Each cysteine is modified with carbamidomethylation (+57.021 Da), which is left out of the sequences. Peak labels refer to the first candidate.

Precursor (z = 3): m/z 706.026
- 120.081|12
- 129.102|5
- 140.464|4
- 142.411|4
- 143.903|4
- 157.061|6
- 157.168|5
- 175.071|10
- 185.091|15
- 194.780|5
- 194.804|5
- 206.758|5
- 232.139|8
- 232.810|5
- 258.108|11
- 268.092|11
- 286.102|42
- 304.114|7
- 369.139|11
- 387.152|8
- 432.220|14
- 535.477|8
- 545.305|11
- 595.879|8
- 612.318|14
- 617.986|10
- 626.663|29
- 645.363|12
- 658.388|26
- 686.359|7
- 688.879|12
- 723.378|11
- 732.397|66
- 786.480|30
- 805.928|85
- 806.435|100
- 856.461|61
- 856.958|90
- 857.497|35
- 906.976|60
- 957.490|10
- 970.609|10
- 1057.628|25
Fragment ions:
| m/z | ion |
|---|---|
| 120.081 | imm. F |
| 175.071 | a2 |
| 258.108 | QE internal |
| 286.102 | b3-H2O |
| 304.114 | b3 |
| 387.152 | b4-H2O |
| 432.220 | y3 |
| 545.305 | y4 |
| 645.363 | y11²⁺ |
| 658.388 | y5 |
| 688.879 | y12²⁺ |
| 732.397 | y13²⁺ |
| 786.480 | y6 |
| 805.928 | y14²⁺ |
| 806.435 | y14²⁺ isotope |
| 856.461 | y15²⁺ |
| 856.958 | y15²⁺ isotope |
| 906.976 | y16²⁺ |
| 957.490 | y17²⁺ |
| 970.609 | y8 |
| 1057.628 | y9 |
ID: DSTTTFSSTMSLAKLLQER
Confidence: 99%
Other possibilities: none
Share of listed intensity explained: 77%; Cleavages seen: 13 of 18; Source protein: Trafficking kinesin-binding protein 2 (TRAK2, O60296); Position in protein: 730-748; Precursor neutral mass: 2115.056 Da; Stretches of unproven order: D1-S2, T9-M10, L12-A13, Q17-R19

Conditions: The specimen is from Homo sapiens. Protease used: trypsin. Precursors were fragmented using HCD.